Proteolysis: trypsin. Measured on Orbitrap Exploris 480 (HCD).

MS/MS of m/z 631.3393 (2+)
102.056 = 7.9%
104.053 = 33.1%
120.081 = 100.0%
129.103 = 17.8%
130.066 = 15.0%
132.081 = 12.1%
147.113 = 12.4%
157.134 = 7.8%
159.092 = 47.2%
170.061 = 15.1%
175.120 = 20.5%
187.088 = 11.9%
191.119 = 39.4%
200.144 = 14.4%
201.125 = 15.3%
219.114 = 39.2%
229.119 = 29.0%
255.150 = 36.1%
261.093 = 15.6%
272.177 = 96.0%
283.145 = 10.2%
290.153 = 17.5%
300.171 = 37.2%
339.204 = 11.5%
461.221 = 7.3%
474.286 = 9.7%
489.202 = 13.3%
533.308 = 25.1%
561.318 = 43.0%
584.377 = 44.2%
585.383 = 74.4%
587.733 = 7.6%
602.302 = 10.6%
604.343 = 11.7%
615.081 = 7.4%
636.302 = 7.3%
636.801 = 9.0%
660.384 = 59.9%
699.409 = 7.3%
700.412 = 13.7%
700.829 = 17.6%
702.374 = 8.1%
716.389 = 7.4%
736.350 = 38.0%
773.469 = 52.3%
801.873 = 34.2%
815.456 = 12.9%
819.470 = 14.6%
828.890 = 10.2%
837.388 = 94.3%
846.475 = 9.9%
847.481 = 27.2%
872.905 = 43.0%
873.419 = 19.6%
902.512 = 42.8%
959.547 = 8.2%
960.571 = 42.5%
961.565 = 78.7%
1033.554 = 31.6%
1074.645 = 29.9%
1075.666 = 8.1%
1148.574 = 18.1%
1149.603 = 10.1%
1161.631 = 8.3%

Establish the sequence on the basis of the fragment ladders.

Precursor m/z = 631.3393, charge = 2+, neutral mass = 1260.664 Da.

y series, C-terminal end first, starting from the mass of water plus a proton (19.018):
y1 175.120: +156.102 = R
y3 474.286: +299.166 = a gap, perhaps L/I + W
y4 561.318: +87.032 = S
y5 660.384: +99.066 = V
y6 773.469: +113.085 = L/I
y7 902.512: +129.043 = E
y8 1033.554: +131.042 = M
y9 1148.574: +115.020 = D
Mass difference, last y ion to MH+: 113.10 = L/I

b ladder, read from the N-terminal end, beginning with a proton (1.007):
b2 229.119: +228.112 = a gap, perhaps D + L/I, or E + V, or M + P
b4 489.202: +260.083 = a gap, perhaps E + M

Reading, N- to C-terminus: LDMELVS(299.166 Da)R (unresolved stretches are given as masses). Read L as L or I.

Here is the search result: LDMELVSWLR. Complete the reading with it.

The gap of 299.166 is WL, calculated 299.163.
Its calculated mass is 1260.654 Da, and the precursor gives 1260.664.

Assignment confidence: 99%
Fragment matches: y5 (660.384), y6 (773.469), imm(W) (159.092), y4 (561.318), y7 (902.512), imm(M) (104.053), y8 (1033.554), b2 (229.119), y1 (175.120), y9 (1148.574), a2 (201.125), b4 (489.202), y3 (474.286), imm(E) (102.056)